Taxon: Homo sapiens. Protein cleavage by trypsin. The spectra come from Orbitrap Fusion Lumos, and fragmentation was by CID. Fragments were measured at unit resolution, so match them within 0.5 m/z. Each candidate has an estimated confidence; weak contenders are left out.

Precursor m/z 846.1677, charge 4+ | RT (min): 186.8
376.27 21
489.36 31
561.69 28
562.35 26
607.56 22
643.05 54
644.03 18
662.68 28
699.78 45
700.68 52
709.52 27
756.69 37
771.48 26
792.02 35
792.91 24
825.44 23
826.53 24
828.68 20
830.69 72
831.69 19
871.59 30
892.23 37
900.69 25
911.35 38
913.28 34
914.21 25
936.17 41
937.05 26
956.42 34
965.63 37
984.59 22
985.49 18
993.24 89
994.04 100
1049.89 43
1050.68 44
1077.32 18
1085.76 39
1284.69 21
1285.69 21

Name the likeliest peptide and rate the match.
[TMT6plex]-LFATDEC[Carbamidomethyl]FAIC[Carbamidomethyl]NQALQM[Oxidation]HGGYGYLK[TMT6plex]
Confidence in the match: almost certain

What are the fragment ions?
y1 = 376.27 | y2 = 489.36 | b3 = 561.69 | y8++ = 562.35 | b8++ = 607.56 | b4 or y15+++ = 662.68 | y4 = 709.52 | y11++ = 756.69 | y12++ = 792.02 | y19+++ = 826.53 | b13++ = 900.69 | y14++ = 913.28 | b14++ = 936.17 | y15++ = 993.24 | y16++ = 1049.89 | b9 = 1284.69 | b9 iso1 = 1285.69

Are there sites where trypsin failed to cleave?
Count: 0.

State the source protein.
Isobutyryl-CoA dehydrogenase, mitochondrial (ACAD8, Q9UKU7), residues 356 to 380.

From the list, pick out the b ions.
b3, b8, b9, b13 and b14.

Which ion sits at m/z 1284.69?
m/z 1284.69 is assigned as b9, that is, the first 9 residues (LFATDECFA), charge 1+.